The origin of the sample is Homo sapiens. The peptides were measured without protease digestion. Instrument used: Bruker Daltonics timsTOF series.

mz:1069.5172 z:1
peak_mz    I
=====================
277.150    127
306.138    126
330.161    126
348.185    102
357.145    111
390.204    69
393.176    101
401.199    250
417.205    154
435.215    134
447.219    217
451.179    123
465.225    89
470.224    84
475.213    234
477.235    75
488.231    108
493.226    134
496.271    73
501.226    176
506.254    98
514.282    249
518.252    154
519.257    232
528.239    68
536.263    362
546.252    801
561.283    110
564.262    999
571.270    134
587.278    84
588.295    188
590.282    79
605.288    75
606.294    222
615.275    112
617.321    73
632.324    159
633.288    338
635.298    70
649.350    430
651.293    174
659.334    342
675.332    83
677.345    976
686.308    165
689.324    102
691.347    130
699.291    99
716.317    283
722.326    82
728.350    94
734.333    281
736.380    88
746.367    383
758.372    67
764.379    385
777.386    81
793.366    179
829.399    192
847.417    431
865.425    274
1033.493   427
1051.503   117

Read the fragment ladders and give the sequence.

Precursor: m/z 1069.5172; charge: 1+; neutral mass: 1068.510 Da.

Here is the y series, read from the C-terminus and starting from water plus a proton (19.018):
y2 306.138: +287.120 = tentatively T + W, order unknown
y3 393.176: +87.038 = S
y4 506.254: +113.078 = L/I
y5 635.298: +129.044 = E
y6 722.326: +87.028 = S
y7 793.366: +71.040 = A
From the last y ion to the intact peptide (MH+): 276.15 = tentatively L/I + Y, order unknown

b ions: N-terminus first, starting mass one proton (1.007):
b2 277.150: +276.143 = tentatively L/I + Y, order unknown
b3 348.185: +71.035 = A
b4 435.215: +87.030 = S
b5 564.262: +129.047 = E
b6 677.345: +113.083 = L/I
b7 764.379: +87.034 = S
b8 865.425: +101.046 = T
Last b ion to MH+ minus water: 186.08 = W

Combined: [276.143]ASELSTW. These steps give only the mass of each gap. Each L may be isoleucine.

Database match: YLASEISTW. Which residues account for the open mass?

Gap 276.143 -> YL (276.147)
The whole peptide comes to 1068.513 Da, against 1068.510 measured.

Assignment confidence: 99%
Peak annotations: 306.138 y2+ | 393.176 y3+ | 506.254 y4+ | 635.298 y5+ | 722.326 y6+ | 793.366 y7+ | 277.150 b2+ | 348.185 b3+ | 435.215 b4+ | 564.262 b5+ | 677.345 b6+ | 764.379 b7+ | 865.425 b8+ | 417.205 b4-H2O+ | 546.252 b5-H2O+ | 659.334 b6-H2O+ | 746.367 b7-H2O+ | 847.417 b8-H2O+ | 536.263 a5+ | 649.350 a6+ | 736.380 a7+ | 1051.503 precursor-H2O+ | 330.161 int. SEI | 401.199 int. LASE